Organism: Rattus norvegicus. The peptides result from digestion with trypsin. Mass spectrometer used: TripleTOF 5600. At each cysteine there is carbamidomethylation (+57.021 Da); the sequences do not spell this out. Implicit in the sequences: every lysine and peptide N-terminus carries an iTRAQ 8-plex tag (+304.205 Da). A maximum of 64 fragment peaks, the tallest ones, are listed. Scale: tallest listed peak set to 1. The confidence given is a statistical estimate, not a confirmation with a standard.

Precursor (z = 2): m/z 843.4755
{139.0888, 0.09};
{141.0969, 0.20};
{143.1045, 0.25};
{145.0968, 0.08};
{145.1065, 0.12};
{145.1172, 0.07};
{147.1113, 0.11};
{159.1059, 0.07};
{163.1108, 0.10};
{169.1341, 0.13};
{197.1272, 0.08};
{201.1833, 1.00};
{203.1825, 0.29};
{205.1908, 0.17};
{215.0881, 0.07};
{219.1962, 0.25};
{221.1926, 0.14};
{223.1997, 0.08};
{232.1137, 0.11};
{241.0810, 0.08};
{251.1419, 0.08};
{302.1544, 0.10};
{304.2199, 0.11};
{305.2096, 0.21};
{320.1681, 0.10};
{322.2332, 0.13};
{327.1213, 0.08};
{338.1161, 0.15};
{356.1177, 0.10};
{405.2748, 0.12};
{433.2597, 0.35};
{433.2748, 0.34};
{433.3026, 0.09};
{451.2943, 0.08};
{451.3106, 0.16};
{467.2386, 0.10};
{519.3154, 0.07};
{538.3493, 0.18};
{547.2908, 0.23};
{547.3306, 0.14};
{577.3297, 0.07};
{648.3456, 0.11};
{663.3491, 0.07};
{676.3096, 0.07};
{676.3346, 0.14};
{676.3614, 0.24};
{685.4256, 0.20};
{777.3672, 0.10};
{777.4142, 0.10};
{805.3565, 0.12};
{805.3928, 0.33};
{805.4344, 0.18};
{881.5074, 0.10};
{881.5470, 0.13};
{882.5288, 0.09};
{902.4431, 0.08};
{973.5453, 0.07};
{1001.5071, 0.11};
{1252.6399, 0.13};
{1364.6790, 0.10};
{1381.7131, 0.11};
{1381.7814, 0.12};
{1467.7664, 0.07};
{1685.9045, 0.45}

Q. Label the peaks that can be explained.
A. 451.3106 (y1 +K); 538.3493 (y2 +S); 685.4256 (y3 +F); 881.5470 (y5 +PV); 433.2748 (b1 +Q); 676.3614 (b3 +NE); 805.3928 (b4 +E); 902.4431 (b5 +P); 1001.5071 (b6 +V); 405.2748 (a1); 519.3154 (a2); 305.2096 (intact tag)

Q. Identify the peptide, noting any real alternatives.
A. QNEEPVFSK
Conf.: 99%
Other possibilities: none

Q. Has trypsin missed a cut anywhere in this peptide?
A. No missed cleavages.

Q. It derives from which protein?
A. A-type potassium channel modulatory protein DPP6 (Dpp6, P46101), residues 427 to 435.